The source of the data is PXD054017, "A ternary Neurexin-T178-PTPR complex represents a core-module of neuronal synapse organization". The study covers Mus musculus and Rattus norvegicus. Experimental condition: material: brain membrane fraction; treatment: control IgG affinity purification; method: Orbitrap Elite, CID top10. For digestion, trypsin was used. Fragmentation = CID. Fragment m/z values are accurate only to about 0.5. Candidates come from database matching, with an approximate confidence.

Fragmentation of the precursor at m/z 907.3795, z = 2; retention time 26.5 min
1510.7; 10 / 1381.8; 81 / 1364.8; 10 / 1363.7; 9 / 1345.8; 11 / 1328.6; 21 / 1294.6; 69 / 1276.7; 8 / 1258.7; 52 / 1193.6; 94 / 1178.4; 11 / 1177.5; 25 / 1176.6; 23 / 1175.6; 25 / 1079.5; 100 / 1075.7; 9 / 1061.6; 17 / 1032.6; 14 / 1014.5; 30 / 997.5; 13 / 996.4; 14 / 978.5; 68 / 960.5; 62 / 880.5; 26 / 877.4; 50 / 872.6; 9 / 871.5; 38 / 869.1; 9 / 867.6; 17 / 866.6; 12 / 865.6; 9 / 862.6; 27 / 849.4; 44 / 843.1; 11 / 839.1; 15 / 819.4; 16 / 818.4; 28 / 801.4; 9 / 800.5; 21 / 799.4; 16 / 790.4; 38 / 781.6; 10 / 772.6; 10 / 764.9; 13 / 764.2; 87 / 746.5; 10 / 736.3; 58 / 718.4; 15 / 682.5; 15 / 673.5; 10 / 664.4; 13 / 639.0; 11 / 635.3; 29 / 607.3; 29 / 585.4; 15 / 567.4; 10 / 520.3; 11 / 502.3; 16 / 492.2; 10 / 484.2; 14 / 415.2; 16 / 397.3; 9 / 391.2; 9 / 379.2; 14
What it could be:
1) ESSESTNTTIEDEDT(fo)K [likely, 75%]
2) ESSESTNTT(fo)IEDEDTK [unlikely, 5%]
The site of the modification is ambiguous.
Fragment ions for the leading candidate: y3 +DT(fo)K 391.2, y5 +DE 635.3, y6 +E 764.2, y7 +I 877.4, y8 +T 978.5, y9 +T 1079.5, y10 +N 1193.6, y11 +T 1294.6, y12 +S 1381.8, y13 +E 1510.7, y14 2+ +S 799.4, y15 2+ +S 843.1, y12-H2O 1363.7, b4-H2O 415.2, b7-NH3 718.4, b8-H2O 818.4, a5 492.2, y4-H2O or b5-H2O 502.3, y4 or b5 520.3